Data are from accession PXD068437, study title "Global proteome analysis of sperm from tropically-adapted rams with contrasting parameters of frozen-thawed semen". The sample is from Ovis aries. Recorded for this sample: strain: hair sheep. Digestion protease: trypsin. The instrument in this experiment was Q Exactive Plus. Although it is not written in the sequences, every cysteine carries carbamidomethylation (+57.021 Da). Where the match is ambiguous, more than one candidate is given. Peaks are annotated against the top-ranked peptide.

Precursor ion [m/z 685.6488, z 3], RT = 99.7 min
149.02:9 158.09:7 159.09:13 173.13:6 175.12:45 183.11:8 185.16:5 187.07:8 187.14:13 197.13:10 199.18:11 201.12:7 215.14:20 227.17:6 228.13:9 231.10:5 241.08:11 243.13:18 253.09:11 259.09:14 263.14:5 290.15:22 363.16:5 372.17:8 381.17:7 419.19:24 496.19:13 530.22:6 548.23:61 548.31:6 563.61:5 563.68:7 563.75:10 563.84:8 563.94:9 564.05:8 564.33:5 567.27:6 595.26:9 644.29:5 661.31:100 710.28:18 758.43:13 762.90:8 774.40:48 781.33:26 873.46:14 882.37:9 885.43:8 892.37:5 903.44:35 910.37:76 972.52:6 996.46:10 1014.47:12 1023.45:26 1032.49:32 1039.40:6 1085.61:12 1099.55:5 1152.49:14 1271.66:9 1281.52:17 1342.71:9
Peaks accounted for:
175.12 → y1
290.15 → y2
419.19 → y3
548.23 → y4
661.31 → y5
774.40 → y6
903.44 → y7
1032.49 → y8
381.17 → b3
496.19 → b4
595.26 → b5
710.28 → b6
781.33 → b7
910.37 → b8
1023.45 → b9
1152.49 → b10
1281.52 → b11
158.09 → y1-NH3
530.22 → y4-H2O
644.29 → y5-NH3
885.43 → y7-H2O
1014.47 → y8-H2O
363.16 → b3-H2O
892.37 → b8-H2O
567.27 → a5
882.37 → a8
187.07 → internal DA
199.18 → internal IL-CO
215.14 → internal EI-CO
227.17 → internal IL
231.10 → internal EE-CO
241.08 → internal EE-H2O
243.13 → internal EI
253.09 → internal HD
259.09 → internal EE
372.17 → internal EIE
159.09 → imm. W
First choice: GWHDVDAEIEEILEEDR
Assignment confidence: near certain
Calculated mass: 2053.9229 Da | Explained intensity: 77% | Measured neutral mass: 2053.925 Da